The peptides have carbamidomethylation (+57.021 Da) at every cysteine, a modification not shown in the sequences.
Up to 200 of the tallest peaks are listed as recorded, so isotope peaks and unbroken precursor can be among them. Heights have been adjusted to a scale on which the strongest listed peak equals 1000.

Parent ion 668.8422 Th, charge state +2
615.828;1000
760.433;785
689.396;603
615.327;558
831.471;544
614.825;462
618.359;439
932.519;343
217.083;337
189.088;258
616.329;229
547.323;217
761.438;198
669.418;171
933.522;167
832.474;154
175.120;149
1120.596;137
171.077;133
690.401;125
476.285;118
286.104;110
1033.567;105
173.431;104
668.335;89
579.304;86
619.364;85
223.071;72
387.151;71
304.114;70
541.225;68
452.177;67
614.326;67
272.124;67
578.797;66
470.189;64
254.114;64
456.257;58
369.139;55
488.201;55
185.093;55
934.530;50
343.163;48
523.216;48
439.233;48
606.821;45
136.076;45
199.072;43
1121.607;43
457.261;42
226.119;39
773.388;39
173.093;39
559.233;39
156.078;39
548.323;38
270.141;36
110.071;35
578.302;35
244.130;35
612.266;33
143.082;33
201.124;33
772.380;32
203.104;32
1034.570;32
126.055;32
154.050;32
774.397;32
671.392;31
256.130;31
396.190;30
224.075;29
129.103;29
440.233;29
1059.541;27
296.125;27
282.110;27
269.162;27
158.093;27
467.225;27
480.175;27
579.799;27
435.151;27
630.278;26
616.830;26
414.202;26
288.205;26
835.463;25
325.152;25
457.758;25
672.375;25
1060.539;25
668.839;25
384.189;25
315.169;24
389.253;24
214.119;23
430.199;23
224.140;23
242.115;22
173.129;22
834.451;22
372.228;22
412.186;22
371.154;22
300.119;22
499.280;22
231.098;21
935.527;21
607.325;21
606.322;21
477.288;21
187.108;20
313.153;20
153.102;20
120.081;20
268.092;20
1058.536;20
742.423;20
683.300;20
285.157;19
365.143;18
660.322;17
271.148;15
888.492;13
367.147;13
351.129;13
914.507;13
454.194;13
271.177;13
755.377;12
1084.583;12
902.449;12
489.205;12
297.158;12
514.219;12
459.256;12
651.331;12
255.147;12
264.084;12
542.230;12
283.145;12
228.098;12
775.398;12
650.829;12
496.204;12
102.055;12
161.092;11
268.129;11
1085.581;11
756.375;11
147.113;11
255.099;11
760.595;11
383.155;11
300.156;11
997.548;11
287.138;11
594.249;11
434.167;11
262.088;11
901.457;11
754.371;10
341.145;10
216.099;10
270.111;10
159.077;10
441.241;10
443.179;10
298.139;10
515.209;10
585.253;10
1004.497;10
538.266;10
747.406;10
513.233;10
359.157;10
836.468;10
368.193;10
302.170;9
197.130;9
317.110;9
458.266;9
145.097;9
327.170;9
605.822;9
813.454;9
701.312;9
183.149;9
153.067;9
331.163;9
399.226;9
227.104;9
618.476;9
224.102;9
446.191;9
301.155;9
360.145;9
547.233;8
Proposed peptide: SESTTAAAAASTIR (0.99)
Modified residues: none; Molecular formula: C53H93N17O23; Theoretical neutral mass: 1335.6630 Da; Bond coverage: 12 of 13; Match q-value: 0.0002; Neutral mass: 1335.670 Da; Residues whose order the peaks leave open: S1-E2
Assigned peaks: 175.12 is y1 +R, 288.21 is y2 +I, 389.25 is y3 +T, 476.29 is y4 +S, 547.32 is y5 +A, 618.36 is y6 +A, 689.40 is y7 +A, 760.43 is y8 +A, 831.47 is y9 +A, 932.52 is y10 +T, 1033.57 is y11 +T, 1120.60 is y12 +S, 217.08 is b2 +SE, 304.11 is b3 +S, 158.09 is y1-NH3, 271.18 is y2-NH3, 372.23 is y3-NH3, 459.26 is y4-NH3, 671.39 is y7-H2O, 672.38 is y7-NH3, 742.42 is y8-H2O, 813.45 is y9-H2O, 914.51 is y10-H2O, 199.07 is b2-H2O, 286.10 is b3-H2O, 387.15 is b4-H2O, 488.20 is b5-H2O, 559.23 is b6-H2O, 630.28 is b7-H2O, 701.31 is b8-H2O, 189.09 is a2, 660.32 is prec-NH3^2+, 668.84 is prec^2+, 143.08 is int. AA, 145.10 is int. TA-CO, 159.08 is int. AS, 173.09 is int. TA, 185.09 is int. TT-H2O, 203.10 is int. TT, 214.12 is int. AAA, 226.12 is int. TAA-H2O, 244.13 is int. TAA, 285.16 is int. AAAA, 302.17 is int. STI, 315.17 is int. TAAA, 331.16 is int. AAST, 102.06 is immonium E, 477.29 is y4 13C, 489.21 is b5-H2O 13C, 548.32 is y5 13C, 619.36 is y6 13C, 690.40 is y7 13C, 761.44 is y8 13C, 832.47 is y9 13C, 933.52 is y10 13C, 934.53 is y10 13C2, 935.53 is y10 13C3, 1034.57 is y11 13C, 1121.61 is y12 13C

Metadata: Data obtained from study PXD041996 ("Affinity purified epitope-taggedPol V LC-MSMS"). Origin (species): Arabidopsis thaliana. Experimental condition: strain: T87 cell line; material: cultured cells; genotype: stably expressing 3xFLAG-10xHis-NRPE1 and GFP; extract: anti-FLAG affinity purified Pol V complex; medium: JPL3 medium. The protein sample was treated with trypsin for digestion. Spectra were acquired by HCD fragmentation; the instrument was Q Exactive.